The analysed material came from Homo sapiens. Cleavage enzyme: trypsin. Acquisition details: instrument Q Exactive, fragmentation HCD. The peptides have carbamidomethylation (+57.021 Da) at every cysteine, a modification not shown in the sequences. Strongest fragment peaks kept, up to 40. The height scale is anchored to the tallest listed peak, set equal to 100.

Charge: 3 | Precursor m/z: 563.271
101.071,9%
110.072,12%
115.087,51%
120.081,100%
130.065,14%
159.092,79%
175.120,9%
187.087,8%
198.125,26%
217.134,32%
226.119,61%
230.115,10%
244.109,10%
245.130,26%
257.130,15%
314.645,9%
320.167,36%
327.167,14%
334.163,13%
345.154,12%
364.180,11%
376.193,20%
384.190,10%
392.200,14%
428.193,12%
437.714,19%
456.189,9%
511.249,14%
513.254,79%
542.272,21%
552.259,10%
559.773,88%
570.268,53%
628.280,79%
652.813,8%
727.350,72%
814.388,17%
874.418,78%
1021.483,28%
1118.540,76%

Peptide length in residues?
14 amino acid residues.

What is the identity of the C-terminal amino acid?
Arginine (R).

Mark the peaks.
y1 175.12
y3 376.19
y4 513.25
y4 2+ 257.13
y5 628.28
y5 2+ 314.65
y6 727.35
y6 2+ 364.18
y7 874.42
y7 2+ 437.71
y8 1021.48
y8 2+ 511.25
y9 1118.54
y9 2+ 559.77
y10 2+ 652.81
b2 226.12
b3 327.17
b4 384.19
b5 570.27
b7 814.39
b5-H2O 552.26
a2 198.13
a5 542.27
int PF-CO 217.13
int QT 230.12
int GW 244.11
int PF 245.13
int TGW 345.15
int PFF 392.20
immonium Q 101.07
immonium H 110.07
immonium F 120.08
immonium W 159.09

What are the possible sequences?
PQTGWPFFVDHNSR
Match confidence: 0.99

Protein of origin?
BAG family molecular chaperone regulator 3 (BAG3, O95817), residues 32 to 45.